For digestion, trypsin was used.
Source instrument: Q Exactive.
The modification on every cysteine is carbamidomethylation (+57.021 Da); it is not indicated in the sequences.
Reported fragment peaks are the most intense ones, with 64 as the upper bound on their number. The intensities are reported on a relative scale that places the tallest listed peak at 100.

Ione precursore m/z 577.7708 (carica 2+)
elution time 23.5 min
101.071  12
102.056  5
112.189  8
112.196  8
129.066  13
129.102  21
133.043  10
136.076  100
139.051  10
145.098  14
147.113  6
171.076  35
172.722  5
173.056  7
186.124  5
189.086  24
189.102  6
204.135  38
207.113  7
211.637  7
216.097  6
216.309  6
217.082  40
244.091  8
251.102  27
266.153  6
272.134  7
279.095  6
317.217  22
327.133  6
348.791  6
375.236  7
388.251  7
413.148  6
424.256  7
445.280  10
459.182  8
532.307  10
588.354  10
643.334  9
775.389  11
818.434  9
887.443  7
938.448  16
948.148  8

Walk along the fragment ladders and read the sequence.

From precursor m/z 577.7708 and charge 2+, the neutral mass comes to 1153.527 Da.

From the C-terminus, the y series, with water plus one proton (19.018) as its origin:
y1 147.113: +128.095 = K
y2 204.135: +57.022 = G
y3 317.217: +113.082 = L/I
y4 388.251: +71.034 = A
y5 445.280: +57.029 = G
y6 532.307: +87.027 = S
y8 775.389: +243.082 = a gap that could be D + Q, or E + N, or G + W
y9 938.448: +163.059 = Y
Whole peptide (MH+) minus the last y ion: 216.09 = a gap that could be D + T, or E + S

That gives <216.09>Y<243.082>SGALGK; these steps do not settle the rest. Mass does not tell L from I, so L stands for either.

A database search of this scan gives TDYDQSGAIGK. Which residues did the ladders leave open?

The gap of 216.09 is TD, calculated 216.075.
The gap of 243.082 is DQ, calculated 243.086.
Peptide mass: 1153.525 Da (calculated).

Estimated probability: 0.99
Identified fragments: 101.07 (Q immonium), 129.07 (int(GA)), 129.10 (y1-H2O), 136.08 (Y immonium), 147.11 (y1), 186.12 (y2-H2O), 189.09 (a2), 204.14 (y2), 216.10 (int(QS)), 217.08 (b2), 244.09 (int(DQ)), 251.10 (int(DY-CO)), 279.10 (int(DY)), 317.22 (y3), 388.25 (y4), 445.28 (y5), 532.31 (y6), 643.33 (y7-NH3), 775.39 (y8), 938.45 (y9)